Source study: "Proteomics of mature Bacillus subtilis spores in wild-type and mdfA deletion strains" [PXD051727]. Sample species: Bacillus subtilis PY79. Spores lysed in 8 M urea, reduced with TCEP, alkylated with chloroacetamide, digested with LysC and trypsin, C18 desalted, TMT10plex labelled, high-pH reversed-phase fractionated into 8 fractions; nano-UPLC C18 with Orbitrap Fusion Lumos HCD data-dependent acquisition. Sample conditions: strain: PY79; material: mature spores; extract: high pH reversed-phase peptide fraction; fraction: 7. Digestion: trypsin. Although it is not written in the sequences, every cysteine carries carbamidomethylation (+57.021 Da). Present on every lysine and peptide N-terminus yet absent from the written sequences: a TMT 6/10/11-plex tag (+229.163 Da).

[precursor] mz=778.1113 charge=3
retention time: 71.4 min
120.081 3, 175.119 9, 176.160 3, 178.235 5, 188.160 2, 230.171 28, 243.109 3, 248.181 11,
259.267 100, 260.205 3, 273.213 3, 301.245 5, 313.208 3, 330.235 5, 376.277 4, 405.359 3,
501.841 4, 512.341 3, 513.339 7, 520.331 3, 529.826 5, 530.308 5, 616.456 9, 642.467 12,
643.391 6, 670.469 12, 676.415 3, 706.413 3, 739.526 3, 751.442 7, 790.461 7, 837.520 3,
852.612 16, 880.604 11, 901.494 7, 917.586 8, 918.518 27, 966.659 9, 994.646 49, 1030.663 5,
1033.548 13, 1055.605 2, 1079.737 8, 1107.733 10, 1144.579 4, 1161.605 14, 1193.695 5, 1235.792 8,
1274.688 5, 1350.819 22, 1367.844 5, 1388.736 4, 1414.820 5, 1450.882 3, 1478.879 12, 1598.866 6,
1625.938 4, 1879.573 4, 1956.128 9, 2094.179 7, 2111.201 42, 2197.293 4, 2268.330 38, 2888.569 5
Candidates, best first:
* M(+15.99)KPINIQDQFLNQIR [secure, 99%]
PTMs: oxidation on M1
Chemical formula: C98[13C]8H176N26[15N]2O28S
Error: -0.8 ppm
Intensity explained: 43%
Backbone bonds with an ion: 11 of 14
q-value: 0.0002
Taxon: Bacillus subtilis
Assigned peaks:
ion	m/z
y(1) +R	175.119
y(4) +NQI	530.308
y(5) +L	643.391
y(6) +F	790.461
y(7) +Q	918.518
y(8) +D	1033.548
y(9) +Q	1161.605
y(10) +I	1274.688
y(11) +N	1388.736
y(13) +PI	1598.866
y(14) +K	1956.128
b(5)^2+	529.826
b(8) +IQD	1414.820
y(7)-NH3	901.494
y(9)-NH3	1144.579
b(2)-CH4SO	670.469
b(4)-CH4SO	880.604
b(5)-CH4SO	994.646
b(6)-CH4SO	1107.733
b(7)-CH4SO	1235.792
b(8)-CH4SO	1350.819
b(9)-CH4SO	1478.879
b(10)-CH4SO	1625.938
immonium F	120.081
cleaved tag	230.171